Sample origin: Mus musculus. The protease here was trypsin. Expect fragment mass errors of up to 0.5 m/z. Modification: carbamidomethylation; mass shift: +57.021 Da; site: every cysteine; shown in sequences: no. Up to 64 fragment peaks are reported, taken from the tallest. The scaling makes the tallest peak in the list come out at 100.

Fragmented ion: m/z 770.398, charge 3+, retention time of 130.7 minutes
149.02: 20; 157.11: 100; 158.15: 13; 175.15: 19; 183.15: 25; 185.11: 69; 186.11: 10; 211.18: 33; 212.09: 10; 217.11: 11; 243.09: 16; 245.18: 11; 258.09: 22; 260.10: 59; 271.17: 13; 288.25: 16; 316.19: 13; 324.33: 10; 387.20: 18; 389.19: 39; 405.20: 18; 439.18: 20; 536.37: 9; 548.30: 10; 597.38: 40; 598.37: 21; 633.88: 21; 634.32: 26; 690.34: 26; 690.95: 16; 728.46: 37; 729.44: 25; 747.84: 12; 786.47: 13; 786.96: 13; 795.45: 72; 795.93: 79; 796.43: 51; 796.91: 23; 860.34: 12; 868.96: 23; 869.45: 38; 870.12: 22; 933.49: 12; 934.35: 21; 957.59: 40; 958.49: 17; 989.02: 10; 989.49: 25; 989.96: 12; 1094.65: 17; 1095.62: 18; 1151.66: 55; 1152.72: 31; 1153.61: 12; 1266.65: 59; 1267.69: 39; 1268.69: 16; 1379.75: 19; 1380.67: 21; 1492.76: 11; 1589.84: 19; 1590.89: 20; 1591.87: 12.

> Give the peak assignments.
175.15 (y1), 288.25 (y2), 387.20 (y3), 597.38 (y5), 728.46 (y6), 957.59 (y8), 1094.65 (y9), 1151.66 (y10), 1266.65 (y11), 633.88 (y11²⁺), 1379.75 (y12), 690.34 (y12²⁺), 1492.76 (y13), 1589.84 (y14), 795.45 (y14²⁺), 869.45 (y15²⁺), 933.49 (y16²⁺), 185.11 (b2), 316.19 (b3), 271.17 (y2-NH3), 786.47 (y14-H2O²⁺), 157.11 (a2 or y1-H2O), 598.37 (y5 iso1), 958.49 (y8 iso1), 1152.72 (y10 iso1), 1267.69 (y11 iso1), 1590.89 (y14 iso1)

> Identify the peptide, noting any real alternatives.
ALMQEFPLIDGHNDMPLVLR - 99%

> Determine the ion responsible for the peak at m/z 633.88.
m/z 633.88, ion y11²⁺, the last 11 residues (DGHNDMPLVLR), charge 2+.

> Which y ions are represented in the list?
y1, y2, y3, y5, y6, y8, y9, y10, y11, y12, y13, y14, y15 and y16.

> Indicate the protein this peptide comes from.
Dipeptidase 2 (Dpep2, Q8C255), residues 80 to 99.